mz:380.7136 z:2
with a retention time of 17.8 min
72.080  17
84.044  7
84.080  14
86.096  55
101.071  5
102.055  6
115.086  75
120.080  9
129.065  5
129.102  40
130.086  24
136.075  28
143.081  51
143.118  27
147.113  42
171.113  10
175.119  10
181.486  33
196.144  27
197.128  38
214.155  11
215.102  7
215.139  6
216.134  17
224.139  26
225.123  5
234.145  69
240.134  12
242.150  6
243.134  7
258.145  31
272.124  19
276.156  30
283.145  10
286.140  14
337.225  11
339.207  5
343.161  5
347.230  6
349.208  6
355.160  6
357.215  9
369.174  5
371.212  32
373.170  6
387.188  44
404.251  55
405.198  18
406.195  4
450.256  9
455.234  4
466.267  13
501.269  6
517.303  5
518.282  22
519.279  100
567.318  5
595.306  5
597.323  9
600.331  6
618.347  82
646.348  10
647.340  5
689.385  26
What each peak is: 72.080 (Imm-V); 84.080 (Imm-K-NH3); 86.096 (Imm-L/I); 115.086 (a2+); 129.102 (y1-H2O+); 130.086 (y1-NH3+); 143.081 (b2+); 143.118 (internal-AV-CO); 147.113 (y1+); 171.113 (internal-AV); 214.155 (a3+); 215.102 (internal-VD); 216.134 (y2-H2O+); 224.139 (b3-H2O+); 234.145 (y2+); 240.134 (internal-GLS-H2O); 242.150 (b3+); 258.145 (internal-GLS); 272.124 (internal-VDG); 286.140 (internal-AVD); 343.161 (internal-AVDG); 347.230 (y3+); 373.170 (internal-DGLS); 404.251 (y4+); 501.269 (y5-H2O+); 519.279 (y5+); 600.331 (y6-H2O+); 618.347 (y6+); 689.385 (y7+)
Suggested sequence: AAVDGLSK
Confidence: 99%
Chemical formula: C32H57N9O12
Theoretical neutral mass: 759.4127 Da
Matched intensity: 65%
Bonds covered: 7 of 7
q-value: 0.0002
Source protein: Aminoacyl tRNA synthase complex-interacting multifunctional protein 2 (AIMP2, Q13155)
Order not shown by the fragments: none

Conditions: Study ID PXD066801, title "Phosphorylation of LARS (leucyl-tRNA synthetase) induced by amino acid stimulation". The biological material was derived from Homo sapiens. The study asks which post-translational modifications leucyl-tRNA synthetase (LARS) acquires when cells are stimulated with amino acids, linked to its lysosomal, mTORC1-activating role. FLAG-tagged LARS expressed in HEK293T cells was affinity-purified after 24 h amino acid starvation or after 1 h amino acid restimulation, and the LARS gel band was analysed for phosphorylation. enzyme=trypsin. Analysis was carried out on Orbitrap Eclipse.